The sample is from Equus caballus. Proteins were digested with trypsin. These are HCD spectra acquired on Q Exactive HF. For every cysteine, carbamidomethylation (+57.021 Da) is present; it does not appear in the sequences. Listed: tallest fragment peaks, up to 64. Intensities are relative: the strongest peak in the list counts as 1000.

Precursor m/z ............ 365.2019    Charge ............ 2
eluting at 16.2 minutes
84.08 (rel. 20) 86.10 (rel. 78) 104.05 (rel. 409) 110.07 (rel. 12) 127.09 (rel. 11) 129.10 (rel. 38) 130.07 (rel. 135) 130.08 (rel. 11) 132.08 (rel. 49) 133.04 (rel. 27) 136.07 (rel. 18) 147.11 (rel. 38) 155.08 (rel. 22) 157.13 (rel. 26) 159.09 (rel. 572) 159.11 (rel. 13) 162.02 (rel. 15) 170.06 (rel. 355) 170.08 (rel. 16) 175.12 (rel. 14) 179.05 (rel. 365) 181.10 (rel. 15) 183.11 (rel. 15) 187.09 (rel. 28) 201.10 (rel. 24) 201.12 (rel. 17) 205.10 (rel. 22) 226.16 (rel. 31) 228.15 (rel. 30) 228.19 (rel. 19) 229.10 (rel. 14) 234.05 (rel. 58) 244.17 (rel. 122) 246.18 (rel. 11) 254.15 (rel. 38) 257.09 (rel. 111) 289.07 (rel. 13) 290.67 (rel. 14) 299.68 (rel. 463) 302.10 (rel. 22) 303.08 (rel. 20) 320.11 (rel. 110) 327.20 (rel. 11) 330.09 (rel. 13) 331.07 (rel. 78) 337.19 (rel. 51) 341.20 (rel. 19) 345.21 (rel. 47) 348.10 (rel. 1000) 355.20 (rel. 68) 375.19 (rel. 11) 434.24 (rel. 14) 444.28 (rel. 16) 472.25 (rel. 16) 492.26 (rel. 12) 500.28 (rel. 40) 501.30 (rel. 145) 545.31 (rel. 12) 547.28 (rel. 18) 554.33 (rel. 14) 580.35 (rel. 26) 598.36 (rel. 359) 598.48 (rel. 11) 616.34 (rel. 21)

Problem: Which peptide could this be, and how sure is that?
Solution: MPGVTPK
P(correct): 0.99

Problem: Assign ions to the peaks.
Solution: 299.68 [y6(2+)] | 104.05 [imm M] | 598.36 [y6] | 501.30 [y5] | 244.17 [y2] | 355.20 [int PGVT] | 345.21 [y3] | 254.15 [int PGV] | 129.10 [y1-18] | 147.11 [y1] | 226.16 [y2-18] | 580.35 [y6-18] | 201.10 [a2] | 84.08 [imm K-17] | 444.28 [y4] | 290.67 [y6-18(2+)] | 229.10 [b2] | 130.08 [y1-17] | 327.20 [y3-18]

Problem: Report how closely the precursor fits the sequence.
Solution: Calculated m/z: 365.2018; error: +0.2 ppm.

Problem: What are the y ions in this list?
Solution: y1, y2, y3, y4, y5 and y6.

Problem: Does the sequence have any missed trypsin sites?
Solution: No missed cleavages.